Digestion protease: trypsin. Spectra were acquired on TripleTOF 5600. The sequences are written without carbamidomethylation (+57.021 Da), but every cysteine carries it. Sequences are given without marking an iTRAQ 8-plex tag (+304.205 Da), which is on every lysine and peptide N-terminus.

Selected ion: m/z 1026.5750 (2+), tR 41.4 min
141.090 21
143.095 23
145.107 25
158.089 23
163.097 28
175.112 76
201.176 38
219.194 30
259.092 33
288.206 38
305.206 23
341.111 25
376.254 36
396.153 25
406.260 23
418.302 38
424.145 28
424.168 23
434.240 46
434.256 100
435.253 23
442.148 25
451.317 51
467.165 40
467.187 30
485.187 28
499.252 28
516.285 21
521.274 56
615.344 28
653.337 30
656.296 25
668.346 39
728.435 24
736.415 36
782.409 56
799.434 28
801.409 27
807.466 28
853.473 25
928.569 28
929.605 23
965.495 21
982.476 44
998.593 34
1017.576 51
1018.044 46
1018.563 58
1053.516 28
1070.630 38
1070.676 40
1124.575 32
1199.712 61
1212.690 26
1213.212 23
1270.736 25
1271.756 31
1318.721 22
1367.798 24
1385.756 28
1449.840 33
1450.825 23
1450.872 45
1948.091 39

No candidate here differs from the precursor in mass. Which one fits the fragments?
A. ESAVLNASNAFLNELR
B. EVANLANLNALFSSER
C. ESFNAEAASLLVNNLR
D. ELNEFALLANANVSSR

C fits best.

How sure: confident
Interpreted peaks: y2 (288.21), y4 (516.29), y6 (728.44), y8 (928.57), y10 (1070.63), y12 (1270.74), b1 (434.26), b3 (668.35), b4 (782.41), b6 (982.48), b7 (1053.52), b8 (1124.58), y4-NH3 (499.25), y15-NH3++ (801.41), a1 (406.26), precursor-NH3++ (1018.04)